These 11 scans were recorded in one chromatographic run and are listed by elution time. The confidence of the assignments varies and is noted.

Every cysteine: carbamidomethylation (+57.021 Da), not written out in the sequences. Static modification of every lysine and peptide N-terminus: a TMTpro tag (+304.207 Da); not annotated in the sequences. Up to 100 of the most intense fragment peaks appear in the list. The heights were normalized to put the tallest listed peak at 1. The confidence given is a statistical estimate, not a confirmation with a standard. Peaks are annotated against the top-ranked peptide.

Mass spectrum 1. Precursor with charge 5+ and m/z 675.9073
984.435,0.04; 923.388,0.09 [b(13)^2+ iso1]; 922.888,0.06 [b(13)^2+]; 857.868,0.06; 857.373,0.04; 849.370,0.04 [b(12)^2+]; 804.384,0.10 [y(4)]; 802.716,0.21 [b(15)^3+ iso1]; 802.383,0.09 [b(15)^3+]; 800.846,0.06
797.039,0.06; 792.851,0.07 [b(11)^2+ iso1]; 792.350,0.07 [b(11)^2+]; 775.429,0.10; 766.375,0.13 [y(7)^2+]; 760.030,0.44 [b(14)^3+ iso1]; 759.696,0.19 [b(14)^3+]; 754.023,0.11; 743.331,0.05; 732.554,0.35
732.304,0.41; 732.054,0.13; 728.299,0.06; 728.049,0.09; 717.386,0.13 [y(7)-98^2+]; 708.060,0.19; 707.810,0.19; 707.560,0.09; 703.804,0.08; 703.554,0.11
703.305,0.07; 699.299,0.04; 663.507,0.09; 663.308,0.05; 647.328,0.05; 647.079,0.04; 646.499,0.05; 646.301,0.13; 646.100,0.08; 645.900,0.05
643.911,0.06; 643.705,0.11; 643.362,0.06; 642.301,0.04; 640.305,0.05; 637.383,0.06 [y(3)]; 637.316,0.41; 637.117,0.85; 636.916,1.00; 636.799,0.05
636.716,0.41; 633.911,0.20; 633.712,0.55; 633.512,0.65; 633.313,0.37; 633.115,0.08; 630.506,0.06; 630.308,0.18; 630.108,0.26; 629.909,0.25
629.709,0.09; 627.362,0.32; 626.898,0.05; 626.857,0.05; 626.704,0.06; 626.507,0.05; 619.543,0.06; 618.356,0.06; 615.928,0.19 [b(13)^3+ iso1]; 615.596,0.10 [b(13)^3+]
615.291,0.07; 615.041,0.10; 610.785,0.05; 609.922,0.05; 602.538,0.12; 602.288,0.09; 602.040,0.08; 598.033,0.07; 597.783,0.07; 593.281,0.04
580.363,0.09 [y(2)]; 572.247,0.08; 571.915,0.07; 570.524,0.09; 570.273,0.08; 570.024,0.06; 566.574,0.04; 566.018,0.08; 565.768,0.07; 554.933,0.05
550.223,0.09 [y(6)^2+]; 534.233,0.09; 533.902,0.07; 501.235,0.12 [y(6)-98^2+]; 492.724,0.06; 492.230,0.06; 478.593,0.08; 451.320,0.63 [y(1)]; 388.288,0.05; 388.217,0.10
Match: MTHNHSNNNNDNM(ox)KQS(ph)S(ph)GEK
ID confidence: tentative
Alternative assignments: M(ox)THNHSNNNNDNMKQS(ph)S(ph)GEK [tentative]

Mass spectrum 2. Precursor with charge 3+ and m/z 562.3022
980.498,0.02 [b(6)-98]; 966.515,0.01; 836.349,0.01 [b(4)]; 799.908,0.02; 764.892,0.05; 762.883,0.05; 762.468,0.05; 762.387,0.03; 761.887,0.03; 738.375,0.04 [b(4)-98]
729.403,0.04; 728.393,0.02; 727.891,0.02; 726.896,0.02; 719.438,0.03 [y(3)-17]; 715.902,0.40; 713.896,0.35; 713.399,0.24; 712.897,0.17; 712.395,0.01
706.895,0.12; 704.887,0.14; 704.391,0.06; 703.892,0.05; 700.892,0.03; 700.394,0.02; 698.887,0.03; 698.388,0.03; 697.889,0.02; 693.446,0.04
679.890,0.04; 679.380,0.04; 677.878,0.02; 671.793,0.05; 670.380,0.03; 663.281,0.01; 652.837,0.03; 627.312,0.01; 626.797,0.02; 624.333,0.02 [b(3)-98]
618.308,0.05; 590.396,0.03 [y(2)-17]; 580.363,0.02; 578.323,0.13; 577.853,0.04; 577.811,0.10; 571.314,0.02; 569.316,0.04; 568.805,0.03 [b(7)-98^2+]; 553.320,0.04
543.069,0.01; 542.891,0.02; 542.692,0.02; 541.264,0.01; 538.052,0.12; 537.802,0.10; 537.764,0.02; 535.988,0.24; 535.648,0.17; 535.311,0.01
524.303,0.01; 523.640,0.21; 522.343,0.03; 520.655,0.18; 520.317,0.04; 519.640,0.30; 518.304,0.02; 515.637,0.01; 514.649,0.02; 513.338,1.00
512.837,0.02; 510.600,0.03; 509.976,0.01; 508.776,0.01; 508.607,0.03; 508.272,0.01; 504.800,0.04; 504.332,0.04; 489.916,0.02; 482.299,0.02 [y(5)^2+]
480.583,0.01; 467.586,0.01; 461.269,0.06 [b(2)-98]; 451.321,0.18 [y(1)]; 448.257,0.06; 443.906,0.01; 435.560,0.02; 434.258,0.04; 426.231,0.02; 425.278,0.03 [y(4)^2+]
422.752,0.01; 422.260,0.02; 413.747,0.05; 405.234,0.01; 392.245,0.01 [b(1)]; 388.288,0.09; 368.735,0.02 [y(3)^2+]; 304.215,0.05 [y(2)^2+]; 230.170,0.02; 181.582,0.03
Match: SS(ph)YNIERK
ID confidence: leaning
Alternative assignments: S(ph)SYNIERK [doubtful]

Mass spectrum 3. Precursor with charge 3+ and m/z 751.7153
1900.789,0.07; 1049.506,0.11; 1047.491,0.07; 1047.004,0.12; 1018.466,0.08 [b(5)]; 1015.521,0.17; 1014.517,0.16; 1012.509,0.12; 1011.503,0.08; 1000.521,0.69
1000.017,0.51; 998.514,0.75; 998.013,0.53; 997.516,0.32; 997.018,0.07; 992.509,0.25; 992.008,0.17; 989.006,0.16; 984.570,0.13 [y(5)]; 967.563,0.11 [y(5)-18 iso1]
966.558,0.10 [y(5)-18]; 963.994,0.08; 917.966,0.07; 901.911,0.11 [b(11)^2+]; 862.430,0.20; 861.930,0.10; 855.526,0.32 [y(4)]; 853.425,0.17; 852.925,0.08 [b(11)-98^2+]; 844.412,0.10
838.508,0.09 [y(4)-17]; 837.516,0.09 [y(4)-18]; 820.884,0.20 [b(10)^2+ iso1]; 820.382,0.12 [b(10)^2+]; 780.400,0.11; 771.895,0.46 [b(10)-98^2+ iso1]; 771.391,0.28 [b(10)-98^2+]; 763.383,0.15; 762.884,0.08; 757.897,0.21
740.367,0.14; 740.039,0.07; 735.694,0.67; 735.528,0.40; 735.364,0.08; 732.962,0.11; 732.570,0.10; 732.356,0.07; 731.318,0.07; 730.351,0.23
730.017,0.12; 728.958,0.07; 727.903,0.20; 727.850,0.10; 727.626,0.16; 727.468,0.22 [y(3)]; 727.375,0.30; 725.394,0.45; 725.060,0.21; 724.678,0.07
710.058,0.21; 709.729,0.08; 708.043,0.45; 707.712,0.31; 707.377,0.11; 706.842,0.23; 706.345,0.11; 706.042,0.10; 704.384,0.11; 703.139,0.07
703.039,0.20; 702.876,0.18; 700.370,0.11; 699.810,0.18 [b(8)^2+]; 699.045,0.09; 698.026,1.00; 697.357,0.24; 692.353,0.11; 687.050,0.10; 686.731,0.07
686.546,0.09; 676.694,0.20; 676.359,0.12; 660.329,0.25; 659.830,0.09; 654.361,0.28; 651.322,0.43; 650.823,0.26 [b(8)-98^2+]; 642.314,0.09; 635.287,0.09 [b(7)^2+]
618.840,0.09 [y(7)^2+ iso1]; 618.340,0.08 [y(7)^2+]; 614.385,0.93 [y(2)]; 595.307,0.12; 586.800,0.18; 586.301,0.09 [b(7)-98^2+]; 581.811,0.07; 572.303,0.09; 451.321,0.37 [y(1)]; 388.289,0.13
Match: NRS(ph)FENHEQIYK
ID confidence: confident
Calculated mass: 2252.1236 Da | Matched intensity: 23% | Backbone bonds with an ion: 6 of 11

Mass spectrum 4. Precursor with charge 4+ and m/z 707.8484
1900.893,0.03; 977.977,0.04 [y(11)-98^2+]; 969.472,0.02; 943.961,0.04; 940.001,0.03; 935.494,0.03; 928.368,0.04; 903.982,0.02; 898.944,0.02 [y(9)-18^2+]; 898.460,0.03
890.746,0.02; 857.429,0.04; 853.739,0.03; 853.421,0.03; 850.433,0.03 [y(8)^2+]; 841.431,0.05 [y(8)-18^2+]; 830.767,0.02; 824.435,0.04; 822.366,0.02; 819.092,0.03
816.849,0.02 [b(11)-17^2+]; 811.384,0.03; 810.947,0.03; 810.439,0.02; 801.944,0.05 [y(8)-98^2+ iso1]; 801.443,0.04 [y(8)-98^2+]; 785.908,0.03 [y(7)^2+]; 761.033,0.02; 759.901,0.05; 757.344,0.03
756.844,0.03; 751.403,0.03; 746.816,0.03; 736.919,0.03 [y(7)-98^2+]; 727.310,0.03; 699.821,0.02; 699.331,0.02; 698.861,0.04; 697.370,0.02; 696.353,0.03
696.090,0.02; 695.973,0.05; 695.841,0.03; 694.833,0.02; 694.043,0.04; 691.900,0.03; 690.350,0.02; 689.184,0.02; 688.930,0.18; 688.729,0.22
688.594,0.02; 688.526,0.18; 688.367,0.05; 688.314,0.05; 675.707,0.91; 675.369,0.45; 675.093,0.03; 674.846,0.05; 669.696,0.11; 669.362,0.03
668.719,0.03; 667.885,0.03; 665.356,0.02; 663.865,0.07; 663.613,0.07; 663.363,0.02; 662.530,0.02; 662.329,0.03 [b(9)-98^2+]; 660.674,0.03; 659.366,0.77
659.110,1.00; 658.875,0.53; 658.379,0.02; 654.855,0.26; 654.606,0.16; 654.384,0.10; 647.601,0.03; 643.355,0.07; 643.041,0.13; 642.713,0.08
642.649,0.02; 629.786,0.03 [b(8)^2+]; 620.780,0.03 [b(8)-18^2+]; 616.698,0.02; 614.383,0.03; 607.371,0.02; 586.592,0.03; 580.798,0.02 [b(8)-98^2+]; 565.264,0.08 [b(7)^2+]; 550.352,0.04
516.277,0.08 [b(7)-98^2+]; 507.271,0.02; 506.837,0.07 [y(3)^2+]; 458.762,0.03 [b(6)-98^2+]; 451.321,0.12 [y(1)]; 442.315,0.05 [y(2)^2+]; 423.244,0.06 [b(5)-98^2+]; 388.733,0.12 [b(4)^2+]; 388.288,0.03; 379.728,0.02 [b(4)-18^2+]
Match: RISDS(ph)ADEYNNS(ph)EKK
ID confidence: leaning
Alternative assignments: RISDS(ph)ADEY(ph)NNSEKK [doubtful]; RIS(ph)DSADEYNNS(ph)EKK [doubtful]

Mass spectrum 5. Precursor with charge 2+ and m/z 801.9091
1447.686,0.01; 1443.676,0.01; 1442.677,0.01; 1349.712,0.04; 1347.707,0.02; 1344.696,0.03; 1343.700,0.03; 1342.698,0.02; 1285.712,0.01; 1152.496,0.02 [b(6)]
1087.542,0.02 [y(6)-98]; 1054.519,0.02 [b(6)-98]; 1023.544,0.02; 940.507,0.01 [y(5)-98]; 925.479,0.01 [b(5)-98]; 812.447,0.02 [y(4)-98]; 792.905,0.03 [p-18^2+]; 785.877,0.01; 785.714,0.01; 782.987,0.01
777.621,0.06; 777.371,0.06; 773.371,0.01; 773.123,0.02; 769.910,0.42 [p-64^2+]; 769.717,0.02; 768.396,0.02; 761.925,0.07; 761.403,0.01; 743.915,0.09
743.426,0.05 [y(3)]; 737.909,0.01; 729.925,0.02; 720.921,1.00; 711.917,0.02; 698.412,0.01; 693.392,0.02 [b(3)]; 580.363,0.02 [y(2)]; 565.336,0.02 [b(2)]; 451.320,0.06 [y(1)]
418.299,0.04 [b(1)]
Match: LM(ox)QS(ph)YEK
ID confidence: fairly confident
Calculated mass: 1601.8021 Da | Matched intensity: 32% | Backbone bonds with an ion: 6 of 6

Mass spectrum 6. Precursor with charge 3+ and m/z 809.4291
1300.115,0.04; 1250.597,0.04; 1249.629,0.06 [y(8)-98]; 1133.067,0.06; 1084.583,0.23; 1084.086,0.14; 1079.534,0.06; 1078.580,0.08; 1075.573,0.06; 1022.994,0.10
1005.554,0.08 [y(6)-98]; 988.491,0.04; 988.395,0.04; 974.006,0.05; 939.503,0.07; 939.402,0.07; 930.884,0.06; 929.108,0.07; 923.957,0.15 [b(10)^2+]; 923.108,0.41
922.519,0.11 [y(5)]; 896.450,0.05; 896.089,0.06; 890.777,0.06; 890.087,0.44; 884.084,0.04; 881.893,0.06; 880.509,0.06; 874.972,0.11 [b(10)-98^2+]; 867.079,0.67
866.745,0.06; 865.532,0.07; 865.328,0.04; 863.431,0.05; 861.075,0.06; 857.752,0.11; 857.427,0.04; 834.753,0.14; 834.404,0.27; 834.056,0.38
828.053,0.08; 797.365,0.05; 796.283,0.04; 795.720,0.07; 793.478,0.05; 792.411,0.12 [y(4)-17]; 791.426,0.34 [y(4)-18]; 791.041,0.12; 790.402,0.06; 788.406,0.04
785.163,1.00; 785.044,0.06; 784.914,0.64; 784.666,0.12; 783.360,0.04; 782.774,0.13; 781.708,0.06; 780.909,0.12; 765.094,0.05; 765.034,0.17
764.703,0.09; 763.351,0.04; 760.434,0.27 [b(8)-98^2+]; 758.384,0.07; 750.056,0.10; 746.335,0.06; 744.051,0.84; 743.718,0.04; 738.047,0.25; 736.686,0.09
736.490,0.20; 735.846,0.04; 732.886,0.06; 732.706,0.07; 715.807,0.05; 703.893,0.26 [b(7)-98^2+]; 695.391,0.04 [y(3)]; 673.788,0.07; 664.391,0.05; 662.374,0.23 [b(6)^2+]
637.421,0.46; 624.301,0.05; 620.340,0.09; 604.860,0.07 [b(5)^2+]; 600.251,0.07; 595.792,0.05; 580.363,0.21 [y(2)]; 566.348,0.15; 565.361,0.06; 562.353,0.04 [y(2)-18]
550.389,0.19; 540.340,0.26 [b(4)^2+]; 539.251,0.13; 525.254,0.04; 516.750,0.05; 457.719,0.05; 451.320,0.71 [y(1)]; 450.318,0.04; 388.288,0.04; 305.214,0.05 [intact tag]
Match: NIKDEDT(ph)INDEK
ID confidence: confident
Calculated mass: 2425.2559 Da | Matched intensity: 22% | Backbone bonds with an ion: 7 of 11

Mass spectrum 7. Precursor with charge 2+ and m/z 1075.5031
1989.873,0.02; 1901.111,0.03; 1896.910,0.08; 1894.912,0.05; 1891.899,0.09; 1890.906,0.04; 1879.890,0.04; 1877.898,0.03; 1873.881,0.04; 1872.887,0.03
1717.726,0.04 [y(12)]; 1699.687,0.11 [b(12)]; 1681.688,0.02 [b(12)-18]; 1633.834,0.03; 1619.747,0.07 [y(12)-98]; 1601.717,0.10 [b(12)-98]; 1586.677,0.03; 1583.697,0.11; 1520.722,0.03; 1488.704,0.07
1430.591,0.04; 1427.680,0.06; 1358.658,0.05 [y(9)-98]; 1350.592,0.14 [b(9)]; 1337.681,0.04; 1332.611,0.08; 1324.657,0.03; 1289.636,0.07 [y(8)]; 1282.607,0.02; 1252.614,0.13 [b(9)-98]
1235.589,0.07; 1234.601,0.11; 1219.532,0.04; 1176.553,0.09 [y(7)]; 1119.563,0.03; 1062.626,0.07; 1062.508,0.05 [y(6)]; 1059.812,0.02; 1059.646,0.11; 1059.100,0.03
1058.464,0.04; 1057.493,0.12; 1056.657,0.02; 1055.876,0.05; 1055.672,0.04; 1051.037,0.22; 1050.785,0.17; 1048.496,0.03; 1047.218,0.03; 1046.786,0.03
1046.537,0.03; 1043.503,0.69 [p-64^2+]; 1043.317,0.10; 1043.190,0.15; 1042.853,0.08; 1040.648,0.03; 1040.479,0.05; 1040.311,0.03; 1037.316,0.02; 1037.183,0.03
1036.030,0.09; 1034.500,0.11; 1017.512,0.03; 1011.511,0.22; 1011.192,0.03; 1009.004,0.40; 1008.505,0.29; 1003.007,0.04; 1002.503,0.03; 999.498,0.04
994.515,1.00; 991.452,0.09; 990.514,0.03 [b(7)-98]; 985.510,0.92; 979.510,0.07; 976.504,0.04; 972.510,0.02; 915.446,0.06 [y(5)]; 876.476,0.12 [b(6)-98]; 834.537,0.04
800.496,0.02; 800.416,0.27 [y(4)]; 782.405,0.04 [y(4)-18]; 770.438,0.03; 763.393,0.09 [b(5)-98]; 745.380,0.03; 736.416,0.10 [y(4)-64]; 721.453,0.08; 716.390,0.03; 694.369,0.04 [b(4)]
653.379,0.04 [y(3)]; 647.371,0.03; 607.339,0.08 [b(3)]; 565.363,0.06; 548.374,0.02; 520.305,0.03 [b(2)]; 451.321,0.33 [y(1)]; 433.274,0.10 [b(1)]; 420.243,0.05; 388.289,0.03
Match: QSSSS(ph)LNFDM(ox)SDK
ID confidence: confident
Calculated mass: 2148.9896 Da | Matched intensity: 31% | Backbone bonds with an ion: 11 of 12

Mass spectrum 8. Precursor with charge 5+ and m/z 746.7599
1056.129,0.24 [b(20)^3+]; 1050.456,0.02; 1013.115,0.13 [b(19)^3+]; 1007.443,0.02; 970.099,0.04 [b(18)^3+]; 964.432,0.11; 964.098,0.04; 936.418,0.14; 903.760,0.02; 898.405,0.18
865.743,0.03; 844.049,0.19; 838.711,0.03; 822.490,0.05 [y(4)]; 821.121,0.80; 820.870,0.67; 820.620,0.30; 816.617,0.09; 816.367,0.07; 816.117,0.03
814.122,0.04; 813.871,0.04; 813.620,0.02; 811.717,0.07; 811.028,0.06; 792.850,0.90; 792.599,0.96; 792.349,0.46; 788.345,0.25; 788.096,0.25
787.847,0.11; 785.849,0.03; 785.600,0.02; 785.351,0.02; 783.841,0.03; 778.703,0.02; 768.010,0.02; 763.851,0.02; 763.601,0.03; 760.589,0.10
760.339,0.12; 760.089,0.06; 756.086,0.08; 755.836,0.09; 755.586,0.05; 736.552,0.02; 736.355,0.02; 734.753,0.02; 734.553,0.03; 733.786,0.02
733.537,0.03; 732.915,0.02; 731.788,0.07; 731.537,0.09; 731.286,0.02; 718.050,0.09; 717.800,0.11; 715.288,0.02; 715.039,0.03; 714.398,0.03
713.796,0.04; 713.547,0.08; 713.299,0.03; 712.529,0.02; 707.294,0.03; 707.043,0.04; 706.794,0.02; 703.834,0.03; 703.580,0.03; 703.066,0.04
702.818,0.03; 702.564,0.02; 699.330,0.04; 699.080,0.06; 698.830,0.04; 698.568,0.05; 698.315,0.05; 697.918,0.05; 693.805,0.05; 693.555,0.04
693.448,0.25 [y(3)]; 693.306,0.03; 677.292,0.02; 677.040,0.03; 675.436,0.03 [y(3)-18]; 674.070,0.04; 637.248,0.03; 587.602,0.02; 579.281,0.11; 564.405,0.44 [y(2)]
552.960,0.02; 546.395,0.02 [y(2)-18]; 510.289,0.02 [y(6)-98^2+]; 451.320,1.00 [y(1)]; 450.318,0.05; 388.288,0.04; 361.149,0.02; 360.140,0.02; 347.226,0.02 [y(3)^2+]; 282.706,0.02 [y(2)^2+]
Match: KEHSNECFTHNDNEVYNT(ph)EELK
ID confidence: tentative

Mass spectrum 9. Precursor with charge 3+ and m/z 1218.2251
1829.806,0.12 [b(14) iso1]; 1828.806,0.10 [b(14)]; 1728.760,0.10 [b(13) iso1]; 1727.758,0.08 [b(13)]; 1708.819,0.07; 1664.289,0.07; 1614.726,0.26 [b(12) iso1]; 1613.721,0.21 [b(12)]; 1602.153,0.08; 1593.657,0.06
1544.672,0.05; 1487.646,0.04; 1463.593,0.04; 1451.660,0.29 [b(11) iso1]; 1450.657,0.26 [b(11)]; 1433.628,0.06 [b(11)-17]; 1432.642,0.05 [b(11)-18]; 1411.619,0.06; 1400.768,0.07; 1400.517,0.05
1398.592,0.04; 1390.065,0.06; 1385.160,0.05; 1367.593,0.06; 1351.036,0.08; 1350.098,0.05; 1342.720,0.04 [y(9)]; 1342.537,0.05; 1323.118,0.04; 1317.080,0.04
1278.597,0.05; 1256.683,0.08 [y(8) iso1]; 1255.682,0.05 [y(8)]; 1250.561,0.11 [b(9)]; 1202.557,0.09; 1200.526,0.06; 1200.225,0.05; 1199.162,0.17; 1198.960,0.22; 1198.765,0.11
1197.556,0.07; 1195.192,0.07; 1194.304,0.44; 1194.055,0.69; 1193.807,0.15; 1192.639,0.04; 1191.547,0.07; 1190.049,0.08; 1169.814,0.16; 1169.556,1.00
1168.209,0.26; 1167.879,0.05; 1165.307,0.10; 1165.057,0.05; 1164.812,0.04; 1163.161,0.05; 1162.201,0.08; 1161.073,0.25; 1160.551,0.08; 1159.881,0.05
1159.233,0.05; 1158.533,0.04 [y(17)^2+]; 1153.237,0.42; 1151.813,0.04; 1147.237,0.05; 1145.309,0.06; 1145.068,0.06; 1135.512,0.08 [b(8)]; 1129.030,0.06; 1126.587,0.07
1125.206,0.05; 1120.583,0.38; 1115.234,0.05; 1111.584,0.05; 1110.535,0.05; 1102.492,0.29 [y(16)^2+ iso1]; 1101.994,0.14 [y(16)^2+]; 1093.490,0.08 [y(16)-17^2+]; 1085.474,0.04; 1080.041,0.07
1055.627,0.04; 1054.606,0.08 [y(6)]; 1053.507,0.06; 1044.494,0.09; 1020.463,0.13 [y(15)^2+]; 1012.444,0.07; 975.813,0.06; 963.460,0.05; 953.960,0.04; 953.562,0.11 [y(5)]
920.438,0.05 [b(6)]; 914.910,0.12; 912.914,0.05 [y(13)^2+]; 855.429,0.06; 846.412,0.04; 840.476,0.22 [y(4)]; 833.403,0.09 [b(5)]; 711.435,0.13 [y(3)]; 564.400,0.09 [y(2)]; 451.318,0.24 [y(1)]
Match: GNQNDSTNDSIYNTSS(ph)NNSSNTLEM(ox)LK
ID confidence: tentative
Alternative assignments: GNQNDSTNDSIYNTS(ph)SNNSSNTLEM(ox)LK [doubtful]; GNQNDSTNDSIYNTSSNNS(ph)SNTLEM(ox)LK [doubtful]

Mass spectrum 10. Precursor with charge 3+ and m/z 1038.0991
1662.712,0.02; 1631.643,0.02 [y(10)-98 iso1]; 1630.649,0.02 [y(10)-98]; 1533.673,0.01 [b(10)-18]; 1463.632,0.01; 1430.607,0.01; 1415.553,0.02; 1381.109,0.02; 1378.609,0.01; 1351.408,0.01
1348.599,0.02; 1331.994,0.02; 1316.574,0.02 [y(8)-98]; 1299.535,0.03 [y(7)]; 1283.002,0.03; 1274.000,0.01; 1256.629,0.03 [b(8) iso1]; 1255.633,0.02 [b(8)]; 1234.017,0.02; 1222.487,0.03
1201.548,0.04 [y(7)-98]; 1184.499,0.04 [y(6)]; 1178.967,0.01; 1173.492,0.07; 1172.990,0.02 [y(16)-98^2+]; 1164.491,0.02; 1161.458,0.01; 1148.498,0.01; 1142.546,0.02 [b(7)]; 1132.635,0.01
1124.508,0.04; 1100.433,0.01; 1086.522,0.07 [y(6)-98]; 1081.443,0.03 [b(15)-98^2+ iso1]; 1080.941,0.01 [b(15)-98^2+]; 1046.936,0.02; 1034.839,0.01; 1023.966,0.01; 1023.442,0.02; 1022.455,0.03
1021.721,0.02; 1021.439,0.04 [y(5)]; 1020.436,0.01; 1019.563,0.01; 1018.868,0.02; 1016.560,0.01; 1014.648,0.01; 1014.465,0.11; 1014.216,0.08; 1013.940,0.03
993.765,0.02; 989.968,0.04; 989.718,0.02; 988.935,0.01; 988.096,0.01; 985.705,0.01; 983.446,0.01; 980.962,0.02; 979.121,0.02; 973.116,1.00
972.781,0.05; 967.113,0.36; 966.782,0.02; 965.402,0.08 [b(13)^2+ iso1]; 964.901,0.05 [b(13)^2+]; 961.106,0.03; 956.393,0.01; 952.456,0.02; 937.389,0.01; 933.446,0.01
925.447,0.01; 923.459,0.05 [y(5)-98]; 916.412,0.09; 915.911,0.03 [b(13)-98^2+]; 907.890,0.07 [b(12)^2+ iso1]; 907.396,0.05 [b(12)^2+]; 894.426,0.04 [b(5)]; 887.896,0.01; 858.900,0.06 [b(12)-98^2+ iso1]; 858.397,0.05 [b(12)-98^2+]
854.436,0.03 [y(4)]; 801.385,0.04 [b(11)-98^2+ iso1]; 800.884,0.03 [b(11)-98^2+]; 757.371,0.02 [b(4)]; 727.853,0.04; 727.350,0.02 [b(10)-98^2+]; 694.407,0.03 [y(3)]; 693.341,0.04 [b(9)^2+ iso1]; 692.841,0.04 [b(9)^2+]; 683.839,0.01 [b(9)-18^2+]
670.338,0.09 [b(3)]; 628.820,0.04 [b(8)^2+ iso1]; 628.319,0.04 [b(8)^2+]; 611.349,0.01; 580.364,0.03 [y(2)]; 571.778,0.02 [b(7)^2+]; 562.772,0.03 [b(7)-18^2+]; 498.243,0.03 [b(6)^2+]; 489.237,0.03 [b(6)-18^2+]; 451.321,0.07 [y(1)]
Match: SYDSHTFIES(ph)FDDYS(ph)CNEK
ID confidence: confident
Calculated mass: 3111.2743 Da | Matched intensity: 36% | Backbone bonds with an ion: 14 of 18

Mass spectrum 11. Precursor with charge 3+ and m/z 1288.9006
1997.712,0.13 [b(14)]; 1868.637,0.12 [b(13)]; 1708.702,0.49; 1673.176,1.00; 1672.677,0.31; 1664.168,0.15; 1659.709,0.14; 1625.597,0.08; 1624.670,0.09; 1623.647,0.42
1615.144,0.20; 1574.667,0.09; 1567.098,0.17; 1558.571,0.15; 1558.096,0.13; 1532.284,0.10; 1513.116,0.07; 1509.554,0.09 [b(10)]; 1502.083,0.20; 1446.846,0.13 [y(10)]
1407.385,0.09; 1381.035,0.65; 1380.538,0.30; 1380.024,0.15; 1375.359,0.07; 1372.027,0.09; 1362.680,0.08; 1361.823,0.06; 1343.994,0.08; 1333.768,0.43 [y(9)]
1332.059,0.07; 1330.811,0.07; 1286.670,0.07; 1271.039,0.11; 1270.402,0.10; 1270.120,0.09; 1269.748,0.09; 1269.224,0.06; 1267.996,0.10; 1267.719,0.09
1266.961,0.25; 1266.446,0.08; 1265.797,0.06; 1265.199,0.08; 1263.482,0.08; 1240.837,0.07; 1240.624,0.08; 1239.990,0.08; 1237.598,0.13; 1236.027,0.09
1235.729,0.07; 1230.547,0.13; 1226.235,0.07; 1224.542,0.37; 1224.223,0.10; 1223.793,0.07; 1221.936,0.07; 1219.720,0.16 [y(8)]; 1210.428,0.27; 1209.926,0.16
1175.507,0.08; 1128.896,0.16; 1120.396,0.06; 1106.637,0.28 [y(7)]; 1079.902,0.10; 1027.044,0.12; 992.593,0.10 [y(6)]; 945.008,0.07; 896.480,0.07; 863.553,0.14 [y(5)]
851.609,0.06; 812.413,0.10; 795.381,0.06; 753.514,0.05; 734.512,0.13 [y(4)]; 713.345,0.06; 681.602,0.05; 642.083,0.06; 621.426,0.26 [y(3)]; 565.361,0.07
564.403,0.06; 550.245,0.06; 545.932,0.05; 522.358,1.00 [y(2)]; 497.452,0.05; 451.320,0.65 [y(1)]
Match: GLDY(ph)DDTDDDDDEEEEYINLNEELVAK
ID confidence: fairly confident
Calculated mass: 3863.6807 Da | Matched intensity: 27% | Backbone bonds with an ion: 13 of 26

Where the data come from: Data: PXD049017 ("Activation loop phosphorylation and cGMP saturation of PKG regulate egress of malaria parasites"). Organism of origin: Plasmodium falciparum 3D7. Experimental condition: strain: 3D7; material: schizonts; treatment: compound 2 for 2 h then washout for 15 min; extract: phosphopeptides (SMOAC TiO2 and Fe-NTA), high pH reversed-phase fraction; tmt mix: PKG-GFP control, pkg T695A and pkg T695E lines (rapamycin treated), 3 biological x 2 technical replicates; fraction: 4. The proteins were cleaved with trypsin. The measurements used Orbitrap Eclipse as the mass spectrometer and CID for fragmentation.